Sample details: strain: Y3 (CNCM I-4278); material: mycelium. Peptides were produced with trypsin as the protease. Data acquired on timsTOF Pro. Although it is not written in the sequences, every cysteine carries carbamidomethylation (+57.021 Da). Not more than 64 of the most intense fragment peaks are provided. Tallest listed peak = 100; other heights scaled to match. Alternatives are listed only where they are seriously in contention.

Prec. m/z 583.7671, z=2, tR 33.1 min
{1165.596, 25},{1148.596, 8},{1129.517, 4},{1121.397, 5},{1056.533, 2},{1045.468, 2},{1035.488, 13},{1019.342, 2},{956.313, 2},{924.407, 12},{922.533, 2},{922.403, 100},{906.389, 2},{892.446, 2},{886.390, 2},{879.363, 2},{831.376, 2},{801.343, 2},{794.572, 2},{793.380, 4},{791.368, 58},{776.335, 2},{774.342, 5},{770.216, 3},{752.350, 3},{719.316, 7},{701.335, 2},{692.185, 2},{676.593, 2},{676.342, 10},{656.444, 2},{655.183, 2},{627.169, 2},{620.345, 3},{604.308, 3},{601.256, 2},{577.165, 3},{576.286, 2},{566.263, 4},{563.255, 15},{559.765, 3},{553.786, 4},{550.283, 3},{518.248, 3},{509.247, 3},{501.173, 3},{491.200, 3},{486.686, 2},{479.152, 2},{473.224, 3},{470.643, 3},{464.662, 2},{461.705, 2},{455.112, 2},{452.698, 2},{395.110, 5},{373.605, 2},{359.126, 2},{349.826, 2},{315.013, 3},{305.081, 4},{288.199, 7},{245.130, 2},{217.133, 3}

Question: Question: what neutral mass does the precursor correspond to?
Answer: 1165.520 Da, obtained as 2 × (m/z − 1.00728).

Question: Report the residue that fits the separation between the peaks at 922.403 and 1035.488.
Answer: The two peaks differ by 113.085; this matches leucine or isoleucine (L/I), residue mass 113.084.

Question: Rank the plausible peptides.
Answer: MLMDLCDLR 0.99

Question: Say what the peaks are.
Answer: 288.20: y2 | 563.26: y4 | 676.34: y5 | 791.37: y6 | 922.40: y7 | 461.71: y7++ | 1035.49: y8 | 518.25: y8++ | 245.13: b2 | 491.20: b4 | 774.34: y6-NH3 | 452.70: y7-H2O++ | 509.25: y8-H2O++ | 217.13: a2

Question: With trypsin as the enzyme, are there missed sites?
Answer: No missed sites.

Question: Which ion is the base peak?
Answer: The annotation at m/z 922.403 is y7, which stands for the last 7 residues (MDLCDLR), charge 1+.

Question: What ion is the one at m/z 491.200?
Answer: m/z 491.200 is b4: the first 4 residues (MLMD), charge 1+.

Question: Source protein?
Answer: MIF4G domain-containing protein (PDIGIT_LOCUS13472, A0A9W4XYS2), residues 1205 to 1213.